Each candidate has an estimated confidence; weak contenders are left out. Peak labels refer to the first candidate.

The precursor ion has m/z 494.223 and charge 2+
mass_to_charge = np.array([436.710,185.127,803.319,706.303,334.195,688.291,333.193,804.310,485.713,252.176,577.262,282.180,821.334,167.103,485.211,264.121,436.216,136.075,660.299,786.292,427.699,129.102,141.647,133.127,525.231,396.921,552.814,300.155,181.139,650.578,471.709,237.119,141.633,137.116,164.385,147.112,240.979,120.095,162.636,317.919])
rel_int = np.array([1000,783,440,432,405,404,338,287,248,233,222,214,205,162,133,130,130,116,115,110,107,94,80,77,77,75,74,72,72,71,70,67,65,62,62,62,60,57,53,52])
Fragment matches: y1 at 185.13, y2 at 300.16, y4 at 577.26, y5 at 706.30, y6(2+) at 436.71, b4 at 525.23, b5 at 688.29, b6 at 803.32, b6-NH3 at 786.29, a5 at 660.30, precursor-NH3(2+) at 485.71, immonium Y at 136.08
Shortlist:
#1 DR(+10.01)ENYDR(+10.01) (99%)
Bonds covered: 6 of 6
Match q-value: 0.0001
Taxon: Homo sapiens
Precursor neutral mass: 986.431 Da
Stretches of unproven order: none

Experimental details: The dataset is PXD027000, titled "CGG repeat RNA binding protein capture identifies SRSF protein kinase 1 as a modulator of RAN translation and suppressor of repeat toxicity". Derived from Homo sapiens. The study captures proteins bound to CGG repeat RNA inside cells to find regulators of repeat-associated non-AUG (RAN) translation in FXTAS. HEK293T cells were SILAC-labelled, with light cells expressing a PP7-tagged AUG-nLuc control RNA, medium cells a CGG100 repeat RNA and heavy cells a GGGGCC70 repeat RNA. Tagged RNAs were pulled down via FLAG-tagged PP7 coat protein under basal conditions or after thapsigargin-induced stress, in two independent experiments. Protease used: trypsin. Spectra were recorded on Orbitrap Fusion using HCD fragmentation.